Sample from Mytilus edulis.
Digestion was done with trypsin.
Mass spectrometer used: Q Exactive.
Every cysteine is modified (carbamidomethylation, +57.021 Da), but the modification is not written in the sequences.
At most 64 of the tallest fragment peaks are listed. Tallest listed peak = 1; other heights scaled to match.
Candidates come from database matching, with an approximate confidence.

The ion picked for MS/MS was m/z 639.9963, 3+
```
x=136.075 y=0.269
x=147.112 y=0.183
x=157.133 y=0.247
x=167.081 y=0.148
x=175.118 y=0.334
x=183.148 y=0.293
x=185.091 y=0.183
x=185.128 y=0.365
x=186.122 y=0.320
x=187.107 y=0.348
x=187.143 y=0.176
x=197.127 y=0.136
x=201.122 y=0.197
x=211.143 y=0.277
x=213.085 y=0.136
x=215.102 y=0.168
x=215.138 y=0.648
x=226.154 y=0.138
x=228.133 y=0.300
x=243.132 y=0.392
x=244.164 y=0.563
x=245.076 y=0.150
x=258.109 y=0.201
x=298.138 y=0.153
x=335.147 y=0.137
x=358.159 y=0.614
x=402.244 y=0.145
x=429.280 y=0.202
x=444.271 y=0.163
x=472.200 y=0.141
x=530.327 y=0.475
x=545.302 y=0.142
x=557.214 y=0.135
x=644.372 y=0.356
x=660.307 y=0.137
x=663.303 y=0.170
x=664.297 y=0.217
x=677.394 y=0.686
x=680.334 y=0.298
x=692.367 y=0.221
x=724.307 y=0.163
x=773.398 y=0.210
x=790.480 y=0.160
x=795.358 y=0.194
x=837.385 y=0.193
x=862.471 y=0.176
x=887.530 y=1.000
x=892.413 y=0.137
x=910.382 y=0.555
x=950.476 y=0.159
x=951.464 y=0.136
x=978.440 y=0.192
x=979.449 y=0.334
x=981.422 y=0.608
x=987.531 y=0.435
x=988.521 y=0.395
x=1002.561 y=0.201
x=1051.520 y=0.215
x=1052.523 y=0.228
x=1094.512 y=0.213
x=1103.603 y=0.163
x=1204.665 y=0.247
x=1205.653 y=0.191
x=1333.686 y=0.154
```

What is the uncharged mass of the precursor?
A neutral mass of 1916.967 Da follows from (m/z − 1.00728) × 3.

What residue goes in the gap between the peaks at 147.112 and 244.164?
Delta = 97.052; match: proline (P) (residue mass 97.053).

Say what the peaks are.
147.112 y1, 244.164 y2, 429.280 y4, 530.327 y5, 677.394 y6, 790.480 y7, 887.530 y8, 444.271 y8^2, 1002.561 y9, 1103.603 y10, 1333.686 y12, 243.132 b2, 358.159 b3, 226.154 y2-H2O, 215.138 a2, 472.200 int. EDVQ, 644.372 int. PLFTGK

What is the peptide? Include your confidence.
LEDVQETTDPLFTGKPK [0.99]

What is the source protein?
Transmembrane protein 214 (MEDL_34575, A0A8S3SJX2), residues 146 to 162.

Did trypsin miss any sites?
No.